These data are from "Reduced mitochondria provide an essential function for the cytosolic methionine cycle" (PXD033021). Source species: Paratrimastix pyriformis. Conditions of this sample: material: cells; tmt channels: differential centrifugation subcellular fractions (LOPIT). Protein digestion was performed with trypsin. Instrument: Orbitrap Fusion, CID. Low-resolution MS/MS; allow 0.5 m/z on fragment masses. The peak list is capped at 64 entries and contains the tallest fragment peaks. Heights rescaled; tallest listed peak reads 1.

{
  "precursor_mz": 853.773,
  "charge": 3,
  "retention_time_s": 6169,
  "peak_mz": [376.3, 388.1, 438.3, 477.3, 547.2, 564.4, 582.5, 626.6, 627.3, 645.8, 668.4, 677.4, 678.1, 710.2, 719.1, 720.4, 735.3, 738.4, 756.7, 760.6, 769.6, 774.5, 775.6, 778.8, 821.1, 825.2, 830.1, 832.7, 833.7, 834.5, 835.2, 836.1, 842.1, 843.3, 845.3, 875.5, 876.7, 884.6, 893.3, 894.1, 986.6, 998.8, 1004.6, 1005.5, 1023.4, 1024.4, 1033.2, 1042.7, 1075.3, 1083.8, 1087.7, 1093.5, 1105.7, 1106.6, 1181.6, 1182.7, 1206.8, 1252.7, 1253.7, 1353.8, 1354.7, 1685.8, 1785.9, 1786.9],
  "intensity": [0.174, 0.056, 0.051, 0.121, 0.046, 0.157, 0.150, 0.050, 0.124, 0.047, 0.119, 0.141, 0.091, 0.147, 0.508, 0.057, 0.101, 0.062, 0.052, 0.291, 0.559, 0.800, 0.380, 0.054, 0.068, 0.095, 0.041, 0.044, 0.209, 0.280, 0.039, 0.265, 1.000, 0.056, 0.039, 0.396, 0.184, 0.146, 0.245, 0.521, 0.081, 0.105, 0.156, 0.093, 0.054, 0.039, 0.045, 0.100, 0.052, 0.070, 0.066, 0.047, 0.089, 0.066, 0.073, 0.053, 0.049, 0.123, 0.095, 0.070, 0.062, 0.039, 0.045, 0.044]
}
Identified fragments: 774.5 y5; 719.1 b12-H2O 2+; 875.5 y6; 775.6 y5 isotope; 893.3 b15 2+; 876.7 y6 isotope; 376.3 y1; 564.4 y3; 1004.6 y7; 884.6 b15-H2O 2+; 677.4 y4; 1252.7 b10; 477.3 y2; 668.4 b11-H2O 2+; 998.8 b17 2+; 735.3 b5; 1253.7 b10 isotope; 1005.5 y7 isotope; 1105.7 y8; 986.6 y7-H2O; 1181.6 b9; 1353.8 b11; 1106.6 y8 isotope; 1087.7 y8-H2O; 1354.7 b11 isotope; 1023.4 b7; 1182.7 b9 isotope; 438.3 y6 2+; 1206.8 y9; 1093.5 b8-NH3; 1033.2 b18-H2O 2+; 1785.9 b15; 1786.9 b15 isotope; 1024.4 b7 isotope
Interpretation: (+229.16)-FDGSVC(+57.02)QSAATTTETPLSTK(+229.16) 99%
PTMs: a TMT 6/10/11-plex tag on the N-terminus, carbamidomethylation on C6 and a TMT 6/10/11-plex tag on K20; Elemental formula: C103[13C]8H181N25[15N]2O39S; Cleavages seen: 13 of 19; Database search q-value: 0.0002; Protein's organism: Paratrimastix pyriformis; Residues the ladder does not order: F1-V5, C6-Q7, S8-A9